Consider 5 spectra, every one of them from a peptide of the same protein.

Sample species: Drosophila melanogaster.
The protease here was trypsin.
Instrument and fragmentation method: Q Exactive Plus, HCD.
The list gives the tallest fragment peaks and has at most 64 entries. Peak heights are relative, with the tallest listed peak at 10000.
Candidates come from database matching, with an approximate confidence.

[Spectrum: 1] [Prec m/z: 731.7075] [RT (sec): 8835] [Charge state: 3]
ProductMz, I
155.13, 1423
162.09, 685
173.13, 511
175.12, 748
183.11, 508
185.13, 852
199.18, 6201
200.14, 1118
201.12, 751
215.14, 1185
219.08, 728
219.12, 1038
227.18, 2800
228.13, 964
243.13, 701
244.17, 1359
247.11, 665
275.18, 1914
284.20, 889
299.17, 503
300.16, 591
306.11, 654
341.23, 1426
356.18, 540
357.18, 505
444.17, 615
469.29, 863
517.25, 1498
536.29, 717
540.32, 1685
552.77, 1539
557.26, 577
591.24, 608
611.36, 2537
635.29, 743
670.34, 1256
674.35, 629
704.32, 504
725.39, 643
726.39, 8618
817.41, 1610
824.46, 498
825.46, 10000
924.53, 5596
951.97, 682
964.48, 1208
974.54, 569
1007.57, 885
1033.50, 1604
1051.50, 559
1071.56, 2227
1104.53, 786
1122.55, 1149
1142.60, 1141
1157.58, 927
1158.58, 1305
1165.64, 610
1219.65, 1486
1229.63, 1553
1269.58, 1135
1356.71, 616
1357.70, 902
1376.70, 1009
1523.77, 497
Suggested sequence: IIGADAEFFSAM[+15.9949]VVDAAQSVK[+8.0142]
Certainty: 99%
Alternative assignments: none in contention
Identified fragments: 155.13 y1, 341.23 y3, 469.29 y4, 540.32 y5, 611.36 y6, 726.39 y7, 825.46 y8, 924.53 y9, 1071.56 y10, 536.29 y10^2, 1142.60 y11, 1229.63 y12, 1376.70 y13, 1523.77 y14, 227.18 b2, 284.20 b3, 670.34 b7, 817.41 b8, 964.48 b9, 1051.50 b10, 1122.55 b11, 1269.58 b12, 1165.64 y12-64, 1033.50 b10-18, 1104.53 b11-18, 199.18 a2, 219.08 internal-AM[+15.9949], 219.12 internal-M[+15.9949]V-28, 247.11 internal-M[+15.9949]V, 306.11 internal-SAM[+15.9949], 357.18 internal-IGAD

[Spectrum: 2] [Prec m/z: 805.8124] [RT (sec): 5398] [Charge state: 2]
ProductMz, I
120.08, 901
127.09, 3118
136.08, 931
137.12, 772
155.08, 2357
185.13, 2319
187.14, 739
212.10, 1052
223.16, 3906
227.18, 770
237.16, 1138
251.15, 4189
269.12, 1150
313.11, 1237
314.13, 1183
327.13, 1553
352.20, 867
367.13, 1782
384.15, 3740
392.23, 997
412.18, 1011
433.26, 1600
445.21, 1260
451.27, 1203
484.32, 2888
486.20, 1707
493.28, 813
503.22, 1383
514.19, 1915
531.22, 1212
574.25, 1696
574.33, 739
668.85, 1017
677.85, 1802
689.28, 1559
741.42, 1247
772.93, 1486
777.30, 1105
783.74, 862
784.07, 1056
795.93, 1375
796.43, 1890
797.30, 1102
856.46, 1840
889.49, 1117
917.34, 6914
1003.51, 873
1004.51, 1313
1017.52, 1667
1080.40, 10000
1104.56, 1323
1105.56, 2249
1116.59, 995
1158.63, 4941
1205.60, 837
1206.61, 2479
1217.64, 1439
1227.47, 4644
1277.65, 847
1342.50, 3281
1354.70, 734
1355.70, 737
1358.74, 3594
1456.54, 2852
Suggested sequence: GPNDFYC[+125.0477]DEMER[+10.0083]
Certainty: 99%
Alternative assignments: none in contention
Identified fragments: 185.13 y1, 445.21 y3, 574.25 y4, 689.28 y5, 917.34 y6, 1080.40 y7, 1227.47 y8, 1342.50 y9, 1456.54 y10, 777.30 y11^2, 155.08 b2, 269.12 b3, 384.15 b4, 531.22 b5, 367.13 b4-17, 514.19 b5-17, 127.09 a2, 503.22 a5, 797.30 p-17^2, 212.10 internal-PN, 327.13 internal-PND, 120.08 imm(F), 136.08 imm(Y)

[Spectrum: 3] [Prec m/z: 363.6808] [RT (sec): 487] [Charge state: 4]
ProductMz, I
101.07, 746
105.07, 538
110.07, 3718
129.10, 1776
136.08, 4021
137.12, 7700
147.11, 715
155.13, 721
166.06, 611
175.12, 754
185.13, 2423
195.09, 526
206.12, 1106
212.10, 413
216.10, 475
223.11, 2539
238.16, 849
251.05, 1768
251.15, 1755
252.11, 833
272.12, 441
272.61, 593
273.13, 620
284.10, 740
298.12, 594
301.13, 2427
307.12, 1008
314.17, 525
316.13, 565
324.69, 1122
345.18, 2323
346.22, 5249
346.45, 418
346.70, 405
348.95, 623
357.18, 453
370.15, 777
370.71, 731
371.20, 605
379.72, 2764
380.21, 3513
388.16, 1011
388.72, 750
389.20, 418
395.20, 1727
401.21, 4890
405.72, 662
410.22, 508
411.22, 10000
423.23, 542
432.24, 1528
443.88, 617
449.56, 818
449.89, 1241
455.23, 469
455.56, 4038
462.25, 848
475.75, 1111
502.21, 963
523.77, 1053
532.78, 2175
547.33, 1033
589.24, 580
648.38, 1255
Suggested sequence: SYHNSSQTK[+8.0142]PER[+10.0083]
Certainty: 99%
Alternative assignments: none in contention
Identified fragments: 185.13 y1, 314.17 y2, 411.22 y3, 206.12 y3^2, 547.33 y4, 648.38 y5, 324.69 y5^2, 388.72 y6^2, 432.24 y7^2, 475.75 y8^2, 532.78 y9^2, 401.21 y10^3, 455.56 y11^3, 388.16 b3, 502.21 b4, 589.24 b5, 379.72 y6-18^2, 380.21 y6-17^2, 423.23 y7-18^2, 523.77 y9-18^2, 370.15 b3-18, 223.11 a2, 216.10 internal-SQ, 238.16 internal-TK[+8.0142], 252.11 internal-HN, 273.13 internal-YH-28, 301.13 internal-YH, 101.07 imm(Q), 110.07 imm(H), 136.08 imm(Y)

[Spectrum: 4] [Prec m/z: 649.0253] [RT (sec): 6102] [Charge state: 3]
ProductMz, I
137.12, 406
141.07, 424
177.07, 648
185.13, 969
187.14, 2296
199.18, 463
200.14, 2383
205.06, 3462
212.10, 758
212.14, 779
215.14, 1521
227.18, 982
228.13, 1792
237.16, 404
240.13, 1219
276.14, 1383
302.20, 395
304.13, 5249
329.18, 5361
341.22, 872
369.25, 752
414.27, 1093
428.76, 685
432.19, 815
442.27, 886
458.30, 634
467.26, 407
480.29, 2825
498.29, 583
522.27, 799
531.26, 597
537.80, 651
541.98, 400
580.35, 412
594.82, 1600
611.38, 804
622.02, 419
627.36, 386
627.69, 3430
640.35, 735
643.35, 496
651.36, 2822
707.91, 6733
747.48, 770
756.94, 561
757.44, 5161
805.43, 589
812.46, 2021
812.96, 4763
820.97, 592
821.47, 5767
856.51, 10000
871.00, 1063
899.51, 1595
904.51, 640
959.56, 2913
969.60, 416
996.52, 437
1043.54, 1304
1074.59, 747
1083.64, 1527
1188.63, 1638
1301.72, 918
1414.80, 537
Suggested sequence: M[+15.9949]GVQVLINDPDK[+8.0142]LEAIR[+10.0083]
Certainty: 99%
Alternative assignments: none in contention
Identified fragments: 185.13 y1, 369.25 y3, 498.29 y4, 611.38 y5, 747.48 y6, 959.56 y8, 480.29 y8^2, 1074.59 y9, 537.80 y9^2, 1188.63 y10, 594.82 y10^2, 1301.72 y11, 651.36 y11^2, 1414.80 y12, 707.91 y12^2, 821.47 y14^2, 871.00 y15^2, 899.51 y16^2, 205.06 b2, 304.13 b3, 432.19 b4, 531.26 b5, 812.46 y14-18^2, 812.96 y14-17^2, 141.07 b2-64, 240.13 b3-64, 467.26 b5-64, 580.35 b6-64, 177.07 a2, 276.14 a3, 627.69 p-64^3, 643.35 p-17^3, 199.18 internal-LI-28, 200.14 internal-VQ-28, 227.18 internal-LI, 228.13 internal-VQ, 341.22 internal-QVL

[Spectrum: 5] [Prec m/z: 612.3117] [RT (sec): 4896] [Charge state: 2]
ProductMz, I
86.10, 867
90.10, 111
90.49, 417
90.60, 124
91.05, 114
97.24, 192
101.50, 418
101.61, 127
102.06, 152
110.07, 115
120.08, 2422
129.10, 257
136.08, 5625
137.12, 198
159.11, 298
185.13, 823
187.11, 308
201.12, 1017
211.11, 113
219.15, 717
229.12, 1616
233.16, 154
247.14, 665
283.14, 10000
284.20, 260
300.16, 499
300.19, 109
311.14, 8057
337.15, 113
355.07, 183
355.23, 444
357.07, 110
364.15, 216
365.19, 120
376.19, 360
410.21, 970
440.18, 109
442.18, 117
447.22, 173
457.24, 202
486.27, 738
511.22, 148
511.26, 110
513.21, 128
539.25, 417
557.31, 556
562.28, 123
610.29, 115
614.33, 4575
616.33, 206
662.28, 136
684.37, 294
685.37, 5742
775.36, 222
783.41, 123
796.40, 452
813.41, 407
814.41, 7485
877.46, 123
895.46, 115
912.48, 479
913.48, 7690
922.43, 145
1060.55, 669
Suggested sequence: YFVEAGAMAVR[+10.0083]
Certainty: 99%
Alternative assignments: none in contention
Identified fragments: 185.13 y1, 284.20 y2, 355.23 y3, 486.27 y4, 557.31 y5, 614.33 y6, 685.37 y7, 814.41 y8, 913.48 y9, 457.24 y9^2, 1060.55 y10, 311.14 b2, 410.21 b3, 539.25 b4, 610.29 b5, 796.40 y8-18, 895.46 y9-18, 283.14 a2, 511.26 a4, 201.12 internal-VE-28, 211.11 internal-VE-18, 219.15 internal-FV-28, 229.12 internal-VE, 247.14 internal-FV, 300.16 internal-VEA, 376.19 internal-FVE, 447.22 internal-FVEA, 102.06 imm(E), 120.08 imm(F), 136.08 imm(Y)

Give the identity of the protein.
T-complex protein 1 subunit alpha (CCT1, P12613).

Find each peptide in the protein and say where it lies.
IIGADAEFFSAMVVDAAQSVK (163-183), MGVQVLINDPDKLEAIR (251-267), YFVEAGAMAVR (302-312), GPNDFYCDEMER (382-393), SYHNSSQTKPER (472-483).

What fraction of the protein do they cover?
The protein has 557 residues and they cover 73 of them (13%).